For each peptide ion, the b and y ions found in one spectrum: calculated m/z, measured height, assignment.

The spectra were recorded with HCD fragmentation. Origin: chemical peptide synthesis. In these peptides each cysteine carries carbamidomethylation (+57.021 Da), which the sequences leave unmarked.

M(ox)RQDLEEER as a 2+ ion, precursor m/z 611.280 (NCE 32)
175.119  85 <y1>;
304.162  100 <y2>;
433.204  30 <y3>;
459.703  6 <b7^2>;
459.712  6 <y7^2>;
537.762  7 <y8^2>;
547.229  35 <b4>;
562.247  34 <y4>;
660.313  8 <b5>;
675.331  81 <y5>;
789.356  18 <b6>;
790.358  24 <y6>;
918.399  67 <b7>;
918.416  67 <y7>;
1047.441  13 <b8>

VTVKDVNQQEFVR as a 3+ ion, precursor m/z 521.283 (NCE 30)
175.119  32 <y1>;
201.123  52 <b2>;
274.187  23 <y2>;
300.192  1 <b3>;
339.682  2 <y5^2>;
378.716  13 <b7^2>;
403.711  3 <y6^2>;
421.256  64 <y3>;
428.287  2 <b4>;
442.745  14 <b8^2>;
460.733  1 <y7^2>;
506.775  3 <b9^2>;
510.267  1 <y8^2>;
543.314  15 <b5>;
550.298  100 <y4>;
571.296  3 <b10^2>;
631.828  33 <y10^2>;
642.382  18 <b6>;
678.357  58 <y5>;
681.362  36 <y11^2>;
694.364  1 <b12^2>;
731.886  29 <y12^2>;
756.425  17 <b7>;
806.416  12 <y6>;
884.484  5 <b8>;
920.458  7 <y7>;
1012.542  1 <b9>;
1019.527  4 <y8>;
1134.554  10 <y9>;
1141.585  1 <b10>;
1262.649  2 <y10>

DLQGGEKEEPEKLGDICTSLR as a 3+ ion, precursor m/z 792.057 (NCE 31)
175.119  14 <y1>;
229.118  27 <b2>;
288.203  2 <y2>;
357.177  12 <b3>;
375.235  5 <y3>;
414.198  4 <b4>;
471.220  2 <b5>;
476.283  10 <y4>;
517.769  4 <y9^2>;
581.816  22 <y10^2>;
600.262  3 <b6>;
636.313  28 <y5>;
646.337  1 <y11^2>;
670.820  3 <b12^2>;
694.864  27 <y12^2>;
727.362  24 <b13^2>;
728.357  7 <b7>;
749.397  38 <y6>;
755.873  6 <b14^2>;
759.385  7 <y13^2>;
813.386  12 <b15^2>;
823.906  8 <y14^2>;
857.400  10 <b8>;
864.424  17 <y7>;
869.928  2 <b16^2>;
887.954  13 <y15^2>;
921.446  100 <y8>;
952.475  4 <y16^2>;
980.986  11 <y17^2>;
986.443  28 <b9>;
1000.467  2 <b18^2>;
1009.497  58 <y18^2>;
1034.530  43 <y9>;
1073.526  12 <y19^2>;
1162.625  8 <y10>;
1212.538  15 <b11>;
1291.667  2 <y11>;
1340.633  4 <b12>;
1388.720  9 <y12>;
1517.763  2 <y13>

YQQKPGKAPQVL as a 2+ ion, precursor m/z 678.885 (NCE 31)
132.102  2 <y1>;
231.170  6 <y2>;
292.129  71 <b2>;
359.229  2 <y3>;
405.248  1 <y8^2>;
420.188  28 <b3>;
451.248  1 <b8^2>;
456.282  43 <y4>;
469.295  2 <y9^2>;
499.775  2 <b9^2>;
527.319  8 <y5>;
533.324  3 <y10^2>;
548.283  6 <b4>;
563.804  15 <b10^2>;
597.354  4 <y11^2>;
613.338  22 <b11^2>;
645.336  2 <b5>;
655.414  2 <y6>;
702.357  1 <b6>;
712.435  5 <y7>;
809.488  100 <y8>;
830.452  6 <b7>;
901.489  16 <b8>;
937.583  21 <y9>;
998.542  1 <b9>;
1065.641  14 <y10>;
1126.600  3 <b10>

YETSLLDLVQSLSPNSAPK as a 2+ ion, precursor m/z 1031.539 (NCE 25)
147.113  2 <y1>;
244.166  42 <y2>;
293.113  12 <b2>;
315.203  9 <y3>;
394.161  11 <b3>;
402.235  6 <y4>;
481.193  6 <b4>;
594.277  19 <b5>;
613.330  75 <y6>;
700.362  88 <y7>;
707.361  18 <b6>;
791.446  4 <y15^2>;
813.446  28 <y8>;
822.388  26 <b7>;
885.486  5 <y17^2>;
900.479  75 <y9>;
935.472  29 <b8>;
1028.537  100 <y10>;
1034.540  30 <b9>;
1127.605  64 <y11>;
1162.599  14 <b10>;
1240.690  28 <y12>;
1249.631  12 <b11>;
1355.717  65 <y13>;
1362.715  7 <b12>;
1449.747  15 <b13>;
1468.801  38 <y14>;
1581.885  7 <y15>;
1818.912  5 <b17>

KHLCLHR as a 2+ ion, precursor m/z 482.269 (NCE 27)
175.119  15 <y1>;
266.161  6 <b2>;
379.245  4 <b3>;
418.221  100 <y6^2>;
585.293  17 <y4>;
698.377  40 <y5>;
789.419  3 <b6>;
835.436  16 <y6>